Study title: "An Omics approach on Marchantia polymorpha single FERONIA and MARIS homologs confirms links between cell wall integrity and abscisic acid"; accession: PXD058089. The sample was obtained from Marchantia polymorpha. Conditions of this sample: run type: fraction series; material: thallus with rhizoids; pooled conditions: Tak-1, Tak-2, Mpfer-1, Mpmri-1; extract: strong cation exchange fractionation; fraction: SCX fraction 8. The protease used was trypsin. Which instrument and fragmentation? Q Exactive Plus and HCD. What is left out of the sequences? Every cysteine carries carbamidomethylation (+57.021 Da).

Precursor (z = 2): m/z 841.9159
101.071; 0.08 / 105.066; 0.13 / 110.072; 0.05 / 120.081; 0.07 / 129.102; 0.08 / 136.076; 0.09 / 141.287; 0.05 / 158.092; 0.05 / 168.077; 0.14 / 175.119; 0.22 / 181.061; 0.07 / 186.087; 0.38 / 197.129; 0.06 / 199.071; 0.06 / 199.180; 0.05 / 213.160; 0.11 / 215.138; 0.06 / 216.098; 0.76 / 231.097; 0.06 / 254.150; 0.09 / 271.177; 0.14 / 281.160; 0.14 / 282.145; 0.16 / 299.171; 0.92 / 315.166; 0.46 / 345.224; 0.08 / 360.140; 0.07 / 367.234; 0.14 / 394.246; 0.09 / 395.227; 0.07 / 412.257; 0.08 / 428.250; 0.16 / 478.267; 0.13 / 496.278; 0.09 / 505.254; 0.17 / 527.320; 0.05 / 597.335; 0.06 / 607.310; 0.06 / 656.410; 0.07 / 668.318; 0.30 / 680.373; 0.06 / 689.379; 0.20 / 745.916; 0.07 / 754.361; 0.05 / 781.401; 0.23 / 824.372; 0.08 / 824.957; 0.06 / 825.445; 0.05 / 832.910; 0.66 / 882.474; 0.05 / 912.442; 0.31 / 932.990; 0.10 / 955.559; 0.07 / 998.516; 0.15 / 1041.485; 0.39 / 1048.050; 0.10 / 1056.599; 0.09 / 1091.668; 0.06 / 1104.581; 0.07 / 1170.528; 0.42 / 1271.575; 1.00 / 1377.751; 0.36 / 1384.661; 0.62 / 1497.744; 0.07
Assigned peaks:
| m/z | ion |
|---|---|
| 175.119 | y1 |
| 345.224 | y3 |
| 505.254 | y4 |
| 668.318 | y5 |
| 781.401 | y6 |
| 912.442 | y7 |
| 1041.485 | y8 |
| 1170.528 | y9 |
| 1271.575 | y10 |
| 1384.661 | y11 |
| 1497.744 | y12 |
| 186.087 | b2 |
| 299.171 | b3 |
| 412.257 | b4 |
| 168.077 | b2-H2O |
| 281.160 | b3-H2O |
| 282.145 | b3-NH3 |
| 394.246 | b4-H2O |
| 395.227 | b4-NH3 |
| 496.278 | b5-NH3 |
| 754.361 | b7-NH3 |
| 101.071 | a1 |
| 158.092 | a2 |
| 271.177 | a3 |
| 832.910 | p-H2O(2+) |
| 197.129 | internal IT-H2O |
| 215.138 | internal IT |
| 231.097 | internal TE |
| 360.140 | internal TEE |
| 136.076 | immonium Y |
Top hit: QGIITEEMLYCAVR, probability 99%
Modified residues: only the fixed ones
Calculated mass: 1681.8168 Da
Share of listed intensity explained: 63%
Cleavages seen: 11 of 13
From protein: ThiC-associated domain-containing protein (AXG93_1278s1140, A0A176WS42)
Residues: 172-185
Stretches of unproven order: Q1-G2, A12-V13